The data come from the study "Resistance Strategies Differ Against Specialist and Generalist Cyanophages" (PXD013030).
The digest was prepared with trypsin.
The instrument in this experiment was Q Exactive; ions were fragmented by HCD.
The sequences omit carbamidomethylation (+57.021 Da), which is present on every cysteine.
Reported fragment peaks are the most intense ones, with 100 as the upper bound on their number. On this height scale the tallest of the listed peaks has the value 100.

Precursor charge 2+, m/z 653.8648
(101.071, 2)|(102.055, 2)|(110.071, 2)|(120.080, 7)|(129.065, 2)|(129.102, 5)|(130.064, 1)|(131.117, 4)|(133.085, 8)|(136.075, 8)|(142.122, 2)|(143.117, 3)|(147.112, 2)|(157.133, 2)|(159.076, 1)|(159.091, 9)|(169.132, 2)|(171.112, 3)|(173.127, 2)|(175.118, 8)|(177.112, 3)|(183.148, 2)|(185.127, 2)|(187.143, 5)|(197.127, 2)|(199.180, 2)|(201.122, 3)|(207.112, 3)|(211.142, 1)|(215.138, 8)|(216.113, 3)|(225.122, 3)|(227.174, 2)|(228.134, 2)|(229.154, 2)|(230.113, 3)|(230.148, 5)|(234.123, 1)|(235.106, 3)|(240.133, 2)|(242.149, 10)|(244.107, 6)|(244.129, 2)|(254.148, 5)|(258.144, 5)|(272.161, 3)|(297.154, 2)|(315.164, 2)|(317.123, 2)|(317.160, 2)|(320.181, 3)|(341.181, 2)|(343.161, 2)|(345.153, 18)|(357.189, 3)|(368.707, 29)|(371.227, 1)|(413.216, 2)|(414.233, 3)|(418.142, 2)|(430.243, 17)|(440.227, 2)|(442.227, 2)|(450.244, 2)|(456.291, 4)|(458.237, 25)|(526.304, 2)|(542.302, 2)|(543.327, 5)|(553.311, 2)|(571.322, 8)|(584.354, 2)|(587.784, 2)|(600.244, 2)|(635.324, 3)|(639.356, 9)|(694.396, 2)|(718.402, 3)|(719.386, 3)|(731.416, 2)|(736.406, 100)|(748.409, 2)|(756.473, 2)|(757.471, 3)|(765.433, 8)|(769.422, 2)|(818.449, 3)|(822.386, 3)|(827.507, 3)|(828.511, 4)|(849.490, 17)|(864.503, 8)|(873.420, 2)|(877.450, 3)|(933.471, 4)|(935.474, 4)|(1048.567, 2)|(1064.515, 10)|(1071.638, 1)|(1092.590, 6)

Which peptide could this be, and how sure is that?
ITGWLPPGGPGVR
Conf.: 99%

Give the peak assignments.
y1 = 175.118, y6 = 542.302, y7 = 639.356, y7(2+) = 320.181, y8 = 736.406, y8(2+) = 368.707, y9 = 849.490, y11 = 1092.590, b2 = 215.138, b3 = 272.161, b4 = 458.237, b5 = 571.322, b7 = 765.433, y8-17 = 719.386, b2-18 = 197.127, b3-18 = 254.148, b4-18 = 440.227, b5-18 = 553.311, a2 = 187.143, a4 = 430.243, a5 = 543.327, internal TG = 159.076, internal LP-28 = 183.148, internal LP = 211.142, internal GW-28 = 216.113, internal GW = 244.107, internal TGW = 345.153, internal GWL = 357.189, W immonium = 159.091

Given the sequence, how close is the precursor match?
Calculated m/z 653.8670 implies an error of -3.3 ppm.

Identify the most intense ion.
You are looking at y8 at m/z 736.406, which corresponds to the last 8 residues (PPGGPGVR), charge 1+.

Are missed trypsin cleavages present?
The peptide contains none.